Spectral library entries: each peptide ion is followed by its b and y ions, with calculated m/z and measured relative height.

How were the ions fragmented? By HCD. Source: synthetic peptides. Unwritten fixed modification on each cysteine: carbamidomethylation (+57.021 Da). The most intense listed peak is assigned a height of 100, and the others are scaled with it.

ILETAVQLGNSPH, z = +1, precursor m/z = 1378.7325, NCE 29
156.077;15 <y1>
227.175;3 <b2>
253.130;59 <y2>
340.162;17 <y3>
356.218;4 <b3>
454.204;20 <y4>
457.266;7 <b4>
511.226;100 <y5>
528.303;35 <b5>
624.310;91 <y6>
627.371;40 <b6>
752.369;58 <y7>
755.430;45 <b7>
851.437;37 <y8>
868.514;41 <b8>
922.474;17 <y9>
925.535;15 <b9>
1023.522;24 <y10>
1039.578;16 <b10>
1126.610;60 <b11>
1152.564;14 <y11>
1223.663;4 <b12>
1265.648;5 <y12>

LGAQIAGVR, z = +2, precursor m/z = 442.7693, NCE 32
171.113;52 <b2>
175.119;13 <y1>
201.627;3 <y4(2+)>
242.150;18 <b3>
274.187;2 <y2>
322.198;4 <y6(2+)>
331.209;29 <y3>
370.208;20 <b4>
402.246;94 <y4>
483.293;8 <b5>
515.330;93 <y5>
643.389;45 <y6>
714.426;29 <y7>
771.447;100 <y8>

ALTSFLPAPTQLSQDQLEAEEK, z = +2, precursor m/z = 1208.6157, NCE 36
147.113;17 <y1>
185.128;100 <b2>
276.155;35 <y2>
286.176;48 <b3>
373.208;21 <b4>
405.198;19 <y3>
476.235;70 <y4>
520.277;46 <b5>
605.278;50 <y5>
633.361;8 <b6>
709.344;4 <y12(2+)>
718.362;32 <y6>
808.394;15 <y14(2+)>
846.420;39 <y7>
892.439;8 <y16(2+)>
961.447;40 <y8>
1022.515;4 <y18(2+)>
1089.506;17 <y9>
1176.538;65 <y10>
1289.622;22 <y11>
1417.681;12 <y12>
1518.728;10 <y13>
1615.781;38 <y14>
1686.818;9 <y15>
1783.871;31 <y16>

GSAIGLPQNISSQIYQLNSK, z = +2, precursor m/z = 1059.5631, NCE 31
145.061;2 <b2>
147.113;6 <y1>
216.098;15 <b3>
234.145;22 <y2>
329.182;15 <b4>
348.188;46 <y3>
386.203;79 <b5>
461.272;45 <y4>
499.287;22 <b6>
589.330;30 <y5>
724.399;2 <b8>
752.394;62 <y6>
761.897;2 <y13(2+)>
810.423;66 <y14(2+)>
838.442;3 <b9>
865.478;22 <y7>
866.965;5 <y15(2+)>
951.526;3 <b10>
993.536;10 <y8>
1038.558;2 <b11>
1080.568;24 <y9>
1167.600;63 <y10>
1280.684;17 <y11>
1394.727;25 <y12>
1522.786;5 <y13>
1619.839;100 <y14>
1732.923;1 <y15>
1789.944;8 <y16>

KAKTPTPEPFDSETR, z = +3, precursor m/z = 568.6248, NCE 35
175.119;6 <y1>
200.139;4 <b2>
263.671;1 <b5(2+)>
276.167;21 <y2>
314.195;3 <b6(2+)>
328.234;4 <b3>
362.721;7 <b7(2+)>
426.198;48 <y7(2+)>
427.243;11 <b8(2+)>
429.282;5 <b4>
475.769;3 <b9(2+)>
492.241;32 <y4>
526.335;3 <b5>
539.246;4 <y9(2+)>
607.268;39 <y5>
627.382;12 <b6>
724.435;1 <b7>
754.337;34 <y6>
851.389;100 <y7>
853.478;11 <b8>
980.432;6 <y8>
1077.485;11 <y9>
1275.585;1 <y11>